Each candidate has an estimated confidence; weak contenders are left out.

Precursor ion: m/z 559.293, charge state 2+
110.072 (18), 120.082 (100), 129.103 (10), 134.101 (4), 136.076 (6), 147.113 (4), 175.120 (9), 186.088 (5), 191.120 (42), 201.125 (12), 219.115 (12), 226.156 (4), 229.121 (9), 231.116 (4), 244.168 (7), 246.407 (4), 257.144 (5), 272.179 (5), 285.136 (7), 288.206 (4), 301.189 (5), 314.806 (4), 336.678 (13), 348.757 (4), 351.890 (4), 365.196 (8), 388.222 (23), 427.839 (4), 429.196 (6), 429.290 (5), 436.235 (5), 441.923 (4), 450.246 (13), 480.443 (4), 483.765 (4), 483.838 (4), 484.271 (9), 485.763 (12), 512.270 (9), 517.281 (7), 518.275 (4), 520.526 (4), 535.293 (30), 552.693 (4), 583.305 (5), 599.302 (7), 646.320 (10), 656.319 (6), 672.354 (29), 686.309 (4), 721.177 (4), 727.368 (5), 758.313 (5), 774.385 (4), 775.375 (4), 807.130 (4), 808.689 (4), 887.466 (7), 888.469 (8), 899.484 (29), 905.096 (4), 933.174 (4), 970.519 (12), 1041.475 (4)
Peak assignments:
147.113,y1 +K
244.168,y2 +P
301.189,y3 +G
388.222,y4 +S
535.293,y5 +F
672.354,y6 +H
336.678,y6++
899.484,y9 +GGL
450.246,y9++
970.519,y10 +A
485.763,y10++
219.115,b2 +FA
583.305,b6
129.103,y1-H2O
226.156,y2-H2O
517.281,y5-H2O
191.120,a2
186.088,int AGG
257.144,int HF-CO
285.136,int HF
365.196,int GGLH
110.072,imm(H)
120.082,imm(F)
Rank 1: FAGGLHFSGPK
P(correct): 0.99
Monoisotopic mass: 1116.5716 Da; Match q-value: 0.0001

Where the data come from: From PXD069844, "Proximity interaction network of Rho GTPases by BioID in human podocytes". Species sampled: Homo sapiens. Sample details: material: immortalized podocytes, streptavidin pulldown; treatment: BioID bait Cdc42; genotype: nucleotide-free mutant. Digestion was done with trypsin. Instrument = Orbitrap Fusion.